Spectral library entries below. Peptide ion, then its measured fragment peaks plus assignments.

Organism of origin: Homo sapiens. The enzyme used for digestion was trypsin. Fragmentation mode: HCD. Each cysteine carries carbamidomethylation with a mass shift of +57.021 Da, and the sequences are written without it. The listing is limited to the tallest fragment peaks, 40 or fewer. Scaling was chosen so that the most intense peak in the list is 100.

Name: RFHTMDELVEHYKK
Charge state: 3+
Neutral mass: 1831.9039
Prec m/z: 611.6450
mass	height (%)	ion
110.072	66	imm(H)
120.082	32	imm(F)
129.103	64	y1-H2O
130.087	27	y1-NH3
136.077	72	imm(Y)
147.114	39	y1
174.056	20
175.120	36
271.646	38	b4^2+
275.209	19	y2
302.115	19
330.110	26
355.072	100
394.682	75	b6^2+
438.273	20	y3
441.238	35	b3
445.206	26
454.976	25
459.203	97	b7^2+
515.746	44	b8^2+
542.287	21	b4
546.303	61
575.335	33	y4
605.642	31	precursor-H2O^3+
657.335	21
698.335	31	b11^2+
704.378	58	y5
709.367	43
710.369	51
788.357	52	b6
803.446	69	y6
844.413	19
853.415	22
873.437	52
916.539	23	y7
917.395	69	b7
1030.489	30	b8
1160.590	21
1258.586	29	b10
1259.607	18
$$$$
ID confidence: 99%

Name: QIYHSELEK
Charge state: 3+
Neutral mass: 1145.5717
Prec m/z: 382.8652
mass	height (%)	ion
110.072	39	imm(H)
129.066	22
129.103	46	y1-H2O
130.087	33	y1-NH3
136.076	43	imm(Y)
147.113	39	y1
196.145	14
197.129	100
199.058	12
207.100	9
214.156	10	a2
217.083	11	internal SE
224.140	10	b2-H2O
248.638	29
250.988	43
258.145	21	y2-H2O
262.635	19	b4-H2O^2+
273.135	16	internal YH-CO
276.156	15	y2
284.104	9
301.130	36	internal YH
356.676	9
361.667	19
362.685	12	y6-H2O^2+
370.673	24	b6-H2O^2+
370.858	32
371.691	52	y6^2+
376.863	42	precursor-H2O^3+
387.202	12	b3-H2O
389.242	25	y3
444.217	22	y7-H2O^2+
453.223	58	y7^2+
497.254	10
525.250	15	b4-NH3
596.271	11
605.317	64	y5
612.278	12	b5-NH3
741.328	22	b6-NH3
742.373	17	y6
854.404	10	b7-NH3
$$$$
ID confidence: 99%